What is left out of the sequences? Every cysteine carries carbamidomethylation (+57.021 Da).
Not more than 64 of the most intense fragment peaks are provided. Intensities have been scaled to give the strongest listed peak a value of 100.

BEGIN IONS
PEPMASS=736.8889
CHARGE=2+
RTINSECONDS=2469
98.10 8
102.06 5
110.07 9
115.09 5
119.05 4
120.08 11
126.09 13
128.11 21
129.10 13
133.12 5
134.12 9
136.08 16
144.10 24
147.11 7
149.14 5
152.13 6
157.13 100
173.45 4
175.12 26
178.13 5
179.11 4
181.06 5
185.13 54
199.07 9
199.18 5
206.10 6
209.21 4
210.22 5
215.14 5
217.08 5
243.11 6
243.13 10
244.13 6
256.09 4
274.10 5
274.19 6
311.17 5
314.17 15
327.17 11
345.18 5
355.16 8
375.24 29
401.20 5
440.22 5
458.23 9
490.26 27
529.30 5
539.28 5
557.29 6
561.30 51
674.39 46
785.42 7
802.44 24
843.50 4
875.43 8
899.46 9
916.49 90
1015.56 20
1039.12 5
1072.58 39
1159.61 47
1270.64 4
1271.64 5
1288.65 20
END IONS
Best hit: ALESGVNQLADTVR
Est. probability: 99%
PTMs: none
Theoretical neutral mass: 1471.7631 Da
Mass error: +0.1 ppm
Intensity explained: 75%
Bond coverage: 12 of 13
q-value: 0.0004
Residues whose order the peaks leave open: A1-L2
What each peak is:
y1+ 175.12
y2+ 274.19
y3+ 375.24
y4+ 490.26
y5+ 561.30
y6+ 674.39
y7+ 802.44
y8+ 916.49
y9+ 1015.56
y10+ 1072.58
y11+ 1159.61
y12+ 1288.65
b2+ 185.13
b3+ 314.17
b4+ 401.20
b5+ 458.23
b6+ 557.29
y7-NH3+ 785.42
y8-NH3+ 899.46
y12-H2O+ 1270.64
b5-H2O+ 440.22
b6-H2O+ 539.28
a2+ 157.13
a6+ 529.30
internal-ES-H2O 199.07
internal-LE-CO 215.14
internal-ES 217.08
internal-NQ 243.11
internal-LE 243.13
internal-SGV 244.13
internal-ESG-H2O 256.09
internal-ESG 274.10
imm. E 102.06
y12-H2O+ iso1 1271.64

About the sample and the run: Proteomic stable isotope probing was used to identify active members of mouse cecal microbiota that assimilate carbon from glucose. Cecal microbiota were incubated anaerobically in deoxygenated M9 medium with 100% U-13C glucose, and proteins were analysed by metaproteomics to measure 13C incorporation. Sample details: organism: mouse cecal microbiota; treatment: 100% U-13C glucose labelling; medium: deoxygenated M9 medium with 0.3 g/L sodium thioglycolate; setting: anaerobic incubation. Protease used: trypsin. Spectra were acquired by HCD fragmentation; the instrument was Orbitrap Fusion Lumos.